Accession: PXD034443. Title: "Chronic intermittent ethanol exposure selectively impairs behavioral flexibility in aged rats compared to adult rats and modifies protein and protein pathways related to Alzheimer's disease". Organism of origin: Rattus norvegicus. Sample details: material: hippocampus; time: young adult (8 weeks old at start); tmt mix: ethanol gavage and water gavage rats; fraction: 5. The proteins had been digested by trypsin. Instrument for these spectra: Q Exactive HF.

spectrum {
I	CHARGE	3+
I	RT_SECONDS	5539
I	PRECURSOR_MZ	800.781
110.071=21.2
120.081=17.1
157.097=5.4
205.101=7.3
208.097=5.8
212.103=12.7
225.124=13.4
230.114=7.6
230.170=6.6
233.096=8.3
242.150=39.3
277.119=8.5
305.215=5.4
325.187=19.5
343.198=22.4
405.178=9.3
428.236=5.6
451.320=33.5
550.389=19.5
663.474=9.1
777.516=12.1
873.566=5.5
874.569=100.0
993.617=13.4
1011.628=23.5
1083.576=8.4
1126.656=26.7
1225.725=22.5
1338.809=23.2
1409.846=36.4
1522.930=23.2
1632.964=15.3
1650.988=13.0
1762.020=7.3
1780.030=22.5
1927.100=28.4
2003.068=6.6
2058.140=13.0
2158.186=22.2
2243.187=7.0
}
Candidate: IQTMFEQLALVDHPNIVK(+304.21)
Est. probability: 99%
Molecular formula: C103[13C]7H179N25[15N]2O30S; Calculated mass: 2399.3207 Da; Explained intensity: 88%; Backbone bonds with an ion: 16 of 17; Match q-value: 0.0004; Precursor neutral mass: 2399.321 Da; Order not fixed by the main ion series: I1-Q2
Ion assignments: y5 (874.569), b2 (242.150), y10 (1409.846), y1 (451.320), y14 (1927.100), y7 (1126.656), y6 (1011.628), y9 (1338.809), y11 (1522.930), y8 (1225.725), y13 (1780.030), b3 (343.198), H immonium (110.071), b3-H2O (325.187), y2 (550.389), F immonium (120.081), y12-H2O (1632.964), b2-NH3 (225.124), y12 (1650.988), y15 (2058.140), int PN (212.103), y4 (777.516), int FEQ (405.178), y3 (663.474), int FE (277.119), int TM (233.096), int QT (230.114), int TM-CO (205.101), y13-H2O (1762.020), intact tag (305.215)